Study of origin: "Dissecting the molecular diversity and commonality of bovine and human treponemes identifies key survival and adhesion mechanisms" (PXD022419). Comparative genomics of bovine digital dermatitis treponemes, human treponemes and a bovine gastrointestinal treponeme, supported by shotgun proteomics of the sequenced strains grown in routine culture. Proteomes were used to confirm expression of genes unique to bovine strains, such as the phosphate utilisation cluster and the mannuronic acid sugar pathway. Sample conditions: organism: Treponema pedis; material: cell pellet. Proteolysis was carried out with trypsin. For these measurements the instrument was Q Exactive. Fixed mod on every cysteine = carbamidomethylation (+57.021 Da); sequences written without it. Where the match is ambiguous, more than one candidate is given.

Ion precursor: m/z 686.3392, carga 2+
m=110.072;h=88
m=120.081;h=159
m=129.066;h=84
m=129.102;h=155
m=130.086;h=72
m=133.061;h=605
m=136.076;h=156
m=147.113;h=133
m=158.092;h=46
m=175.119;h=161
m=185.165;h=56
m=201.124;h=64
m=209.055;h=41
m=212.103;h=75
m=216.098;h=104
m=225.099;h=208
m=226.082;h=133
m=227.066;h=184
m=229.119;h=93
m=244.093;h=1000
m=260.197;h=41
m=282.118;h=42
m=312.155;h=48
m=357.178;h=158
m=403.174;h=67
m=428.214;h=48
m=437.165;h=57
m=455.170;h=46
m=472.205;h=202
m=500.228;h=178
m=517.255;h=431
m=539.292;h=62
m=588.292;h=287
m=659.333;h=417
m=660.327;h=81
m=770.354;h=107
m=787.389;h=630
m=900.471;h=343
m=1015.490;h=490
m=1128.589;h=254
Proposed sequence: DQLDIQAAPNMR
Match confidence: high
Modified residues: none; Molecular formula: C56H94N18O20S; Theoretical neutral mass: 1370.6612 Da; Error: +1.9 ppm; Backbone bonds with an ion: 8 of 11; Protein match: Outer membrane protein beta-barrel domain-containing protein (TPE_2800, S5ZRD7); Location: 56-67; Order taken from the database: D1-Q2, P9-M11
Explained peaks: y1 +R = 175.119; y4 +PNM = 517.255; y5 +A = 588.292; y6 +A = 659.333; y7 +Q = 787.389; y8 +I = 900.471; y9 +D = 1015.490; y10 +L = 1128.589; b2 +DQ = 244.093; b3 +L = 357.178; b4 +D = 472.205; y1-NH3 = 158.092; y3-NH3 = 403.174; y4-NH3 = 500.228; y7-NH3 = 770.354; b2-H2O = 226.082; b2-NH3 = 227.066; a2 = 216.098; int(LD-CO) = 201.124; int(PN) = 212.103; int(LD) = 229.119; int(DIQA) = 428.214